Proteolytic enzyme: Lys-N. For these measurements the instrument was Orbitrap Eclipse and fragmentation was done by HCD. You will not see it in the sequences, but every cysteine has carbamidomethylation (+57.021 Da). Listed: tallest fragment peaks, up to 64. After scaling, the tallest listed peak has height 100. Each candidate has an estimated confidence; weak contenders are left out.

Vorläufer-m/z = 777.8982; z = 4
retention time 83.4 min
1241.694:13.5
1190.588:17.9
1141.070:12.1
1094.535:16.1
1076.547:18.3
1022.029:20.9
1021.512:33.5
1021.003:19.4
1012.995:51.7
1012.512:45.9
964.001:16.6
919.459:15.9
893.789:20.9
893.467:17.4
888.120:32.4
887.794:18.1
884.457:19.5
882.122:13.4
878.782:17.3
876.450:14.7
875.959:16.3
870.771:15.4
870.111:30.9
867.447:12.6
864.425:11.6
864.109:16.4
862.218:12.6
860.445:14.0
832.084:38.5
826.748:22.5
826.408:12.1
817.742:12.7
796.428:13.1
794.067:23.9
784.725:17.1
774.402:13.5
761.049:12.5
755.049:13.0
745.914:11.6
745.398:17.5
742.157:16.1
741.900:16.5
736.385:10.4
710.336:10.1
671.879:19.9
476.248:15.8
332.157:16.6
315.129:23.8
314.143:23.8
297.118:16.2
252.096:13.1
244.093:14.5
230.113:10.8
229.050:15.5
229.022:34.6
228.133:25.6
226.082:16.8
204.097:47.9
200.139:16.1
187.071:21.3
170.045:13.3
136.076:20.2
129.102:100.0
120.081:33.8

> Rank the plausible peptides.
KAFEPATGRVIATFTCSGEKEVNLAVQNA 99%

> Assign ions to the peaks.
120.08	Imm-F
187.07	y2-NH3
200.14	b2
204.10	y2
230.11	b4-NH3^2
314.14	y3-H2O
315.13	y3-NH3
332.16	y3
476.25	b4
671.88	b13^2
745.40	b7
761.05	b21^3
794.07	b22^3
832.08	b23^3
867.45	b16-NH3^2
875.96	b16^2
893.47	b25^3
919.46	b17^2
1012.51	b19^2
1076.55	b20^2
1141.07	b21^2
1190.59	b22^2
1241.69	b12

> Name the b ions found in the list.
b2, b4, b7, b12, b13, b16, b17, b19, b20, b21, b22, b23 and b25.

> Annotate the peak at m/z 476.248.
m/z 476.248 corresponds to b4, i.e. the first 4 residues (KAFE), charge 1+.

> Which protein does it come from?
4-trimethylaminobutyraldehyde dehydrogenase (ALDH9A1, P49189), residues 30 to 58.